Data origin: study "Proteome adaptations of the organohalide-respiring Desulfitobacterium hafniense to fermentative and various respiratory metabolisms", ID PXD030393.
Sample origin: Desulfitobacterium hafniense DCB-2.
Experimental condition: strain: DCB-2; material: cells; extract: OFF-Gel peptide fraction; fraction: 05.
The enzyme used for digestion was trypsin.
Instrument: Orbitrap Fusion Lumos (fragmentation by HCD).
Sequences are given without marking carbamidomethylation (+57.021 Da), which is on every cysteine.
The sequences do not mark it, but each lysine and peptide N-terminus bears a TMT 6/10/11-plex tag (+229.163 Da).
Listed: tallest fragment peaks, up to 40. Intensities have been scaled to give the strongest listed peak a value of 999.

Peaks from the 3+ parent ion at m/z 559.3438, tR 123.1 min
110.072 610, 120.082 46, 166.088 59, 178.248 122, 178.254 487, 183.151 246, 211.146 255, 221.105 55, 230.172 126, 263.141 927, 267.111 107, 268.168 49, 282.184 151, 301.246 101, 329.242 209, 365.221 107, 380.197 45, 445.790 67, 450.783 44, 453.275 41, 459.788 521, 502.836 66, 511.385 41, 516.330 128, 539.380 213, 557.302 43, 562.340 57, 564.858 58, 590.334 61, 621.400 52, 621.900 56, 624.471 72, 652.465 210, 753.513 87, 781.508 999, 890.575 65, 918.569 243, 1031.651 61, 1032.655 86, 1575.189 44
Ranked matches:
#1 VPLIEHLPLATPF - confident, 99%
PTMs: only the fixed ones; Elemental formula: C79[13C]4H131N16[15N]O19; Error: +11.0 ppm; Explained intensity: 83%; Neutral mass: 1675.010 Da; Residues whose order the peaks leave open: P2-L3, A10-T11
Peak identities:
110.072 610 (Imm-H), 120.082 46 (Imm-F), 166.088 59 (y1), 178.248 122 (?), 178.254 487 (?), 183.151 246 (int PL-CO), 211.146 255 (int PL), 221.105 55 (?), 230.172 126 (whole tag), 263.141 927 (y2), 267.111 107 (int EH), 268.168 49 (?), 282.184 151 (int PLA), 301.246 101 (a1), 329.242 209 (b1), 365.221 107 (?), 380.197 45 (int IEH), 445.790 67 (?), 450.783 44 (b6-H2O²⁺), 453.275 41 (int PLIE), 459.788 521 (b6²⁺), 502.836 66 (?), 511.385 41 (a3), 516.330 128 (b7²⁺), 539.380 213 (b3), 557.302 43 (?), 562.340 57 (?), 564.858 58 (b8²⁺), 590.334 61 (int PLIEH), 621.400 52 (b9²⁺), 621.900 56 (b9²⁺ M+1), 624.471 72 (a4), 652.465 210 (b4), 753.513 87 (a5), 781.508 999 (b5), 890.575 65 (a6), 918.569 243 (b6), 1031.651 61 (b7), 1032.655 86 (?), 1575.189 44 (?)